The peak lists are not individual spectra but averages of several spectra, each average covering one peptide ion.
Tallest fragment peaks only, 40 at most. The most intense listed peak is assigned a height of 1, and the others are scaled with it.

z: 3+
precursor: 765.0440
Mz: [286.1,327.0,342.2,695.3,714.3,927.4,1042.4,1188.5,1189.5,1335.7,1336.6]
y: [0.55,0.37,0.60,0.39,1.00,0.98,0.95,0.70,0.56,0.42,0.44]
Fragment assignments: b7-H2O or y5-H2O (695.3) | y7 (927.4) | y8 (1042.4) | y10 (1336.6)
Likeliest peptide: NLLSPSTPFFFN(deam)TLYDPYR (tentative); or N(deam)LLSPSTPFFFNTLYDPYR (doubtful)
Same sequence; the site is what is uncertain.

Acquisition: The origin of the sample is Zea mays. The data were collected using HCD fragmentation. Fragment masses are of low resolution, good to about 0.5 m/z.